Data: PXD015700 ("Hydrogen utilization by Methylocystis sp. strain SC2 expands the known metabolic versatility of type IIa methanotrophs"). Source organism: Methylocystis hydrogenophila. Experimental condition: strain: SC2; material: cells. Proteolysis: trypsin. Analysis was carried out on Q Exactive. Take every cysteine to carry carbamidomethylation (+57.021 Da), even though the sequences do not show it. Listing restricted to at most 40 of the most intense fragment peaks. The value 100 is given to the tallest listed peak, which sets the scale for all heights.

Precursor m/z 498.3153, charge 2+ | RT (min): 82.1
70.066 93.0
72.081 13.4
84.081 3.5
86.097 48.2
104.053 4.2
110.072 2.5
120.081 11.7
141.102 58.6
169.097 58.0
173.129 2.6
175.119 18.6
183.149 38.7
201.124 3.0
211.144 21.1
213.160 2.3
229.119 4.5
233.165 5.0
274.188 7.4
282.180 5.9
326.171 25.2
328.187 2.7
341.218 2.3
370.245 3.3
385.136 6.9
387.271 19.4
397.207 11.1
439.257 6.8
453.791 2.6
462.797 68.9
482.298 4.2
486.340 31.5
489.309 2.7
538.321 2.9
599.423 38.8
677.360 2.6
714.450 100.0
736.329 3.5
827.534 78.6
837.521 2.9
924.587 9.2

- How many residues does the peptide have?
  9 residues in total.

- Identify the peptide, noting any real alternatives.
    APLDLVLVR (confidence 99%)

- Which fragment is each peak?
  714.450 y6, 70.066 imm. P, 827.534 y7, 462.797 y8++, 141.102 a2, 169.097 b2, 86.097 imm. L/I, 599.423 y5, 183.149 int(PL-CO), 486.340 y4, 326.171 int(PLD), 211.144 int(PL), 387.271 y3, 175.119 y1, 72.081 imm. V, 397.207 b4, 924.587 y8, 274.188 y2, 439.257 int(PLDL), 282.180 b3, 229.119 int(LD), 370.245 y3-NH3, 201.124 int(LD-CO), 538.321 int(PLDLV), 489.309 precursor-H2O++, 328.187 int(DLV), 453.791 y8-H2O++, 213.160 int(LV)

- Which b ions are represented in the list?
  b2, b3 and b4.

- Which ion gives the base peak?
  The peak at m/z 714.450 comes from y6, that is, the last 6 residues (DLVLVR), charge 1+.

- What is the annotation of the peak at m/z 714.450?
  m/z: 714.450 | Ion: y6 | Description: the last 6 residues (DLVLVR), charge 1+

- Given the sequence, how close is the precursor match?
  Using the theoretical m/z of 498.3160, one obtains an error of -1.5 ppm.